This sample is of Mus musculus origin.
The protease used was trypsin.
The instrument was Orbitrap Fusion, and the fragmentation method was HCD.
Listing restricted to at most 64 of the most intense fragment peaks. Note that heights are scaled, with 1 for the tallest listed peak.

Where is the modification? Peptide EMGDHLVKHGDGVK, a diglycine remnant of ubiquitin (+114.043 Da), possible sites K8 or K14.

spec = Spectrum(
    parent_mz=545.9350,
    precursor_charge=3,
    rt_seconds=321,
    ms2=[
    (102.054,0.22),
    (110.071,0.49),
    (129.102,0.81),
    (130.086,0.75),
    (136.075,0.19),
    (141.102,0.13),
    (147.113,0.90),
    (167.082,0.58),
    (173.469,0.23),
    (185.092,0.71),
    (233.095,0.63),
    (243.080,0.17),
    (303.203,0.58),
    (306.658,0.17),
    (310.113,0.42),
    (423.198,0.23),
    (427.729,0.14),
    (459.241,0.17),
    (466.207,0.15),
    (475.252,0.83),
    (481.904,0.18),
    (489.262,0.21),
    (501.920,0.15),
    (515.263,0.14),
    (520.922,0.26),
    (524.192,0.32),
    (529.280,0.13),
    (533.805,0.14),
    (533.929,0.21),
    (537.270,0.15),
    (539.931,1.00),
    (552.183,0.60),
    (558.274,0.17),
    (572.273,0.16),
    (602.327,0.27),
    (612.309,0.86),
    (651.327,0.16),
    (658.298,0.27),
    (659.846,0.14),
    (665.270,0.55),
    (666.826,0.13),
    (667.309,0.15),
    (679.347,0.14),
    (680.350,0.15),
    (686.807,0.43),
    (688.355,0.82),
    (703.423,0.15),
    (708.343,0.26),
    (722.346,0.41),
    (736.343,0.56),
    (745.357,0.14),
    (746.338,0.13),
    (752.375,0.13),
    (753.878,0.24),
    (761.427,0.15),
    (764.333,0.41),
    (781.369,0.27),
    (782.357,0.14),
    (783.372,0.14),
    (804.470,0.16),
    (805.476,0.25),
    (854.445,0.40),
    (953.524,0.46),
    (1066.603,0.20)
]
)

Modified at K8: EMGDHLVK(+114.04)HGDGVK. Ion(s) y1 at 147.113, y5 at 475.252 and y6 at 612.309: match for K8, no match for K14.

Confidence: 99%
Peak assignments: a1 = 102.054; immonium H = 110.071; y1-H2O = 129.102; y1-NH3 = 130.086; y1 = 147.113; a2 = 233.095; b2-H2O = 243.080; y3 = 303.203; y6^2 = 306.658; int GDH = 310.113; int GDHL = 423.198; y7^2 = 427.729; y12^3 = 459.241; y5 = 475.252; y9^2 = 533.805; prec-H2O^3 = 539.931; b5-H2O = 552.183; b9-H2O^2 = 572.273; y10^2 = 602.327; y6 = 612.309; y11-NH3^2 = 651.327; b11-H2O^2 = 658.298; y11^2 = 659.846; b6-H2O = 665.270; b11^2 = 667.309; y12-H2O^2 = 679.347; b12-H2O^2 = 686.807; y12^2 = 688.355; b13-H2O^2 = 736.343; b13^2 = 745.357; y13^2 = 753.878; b7-H2O = 764.333; b7 = 782.357; y7 = 854.445; y8 = 953.524; y9 = 1066.603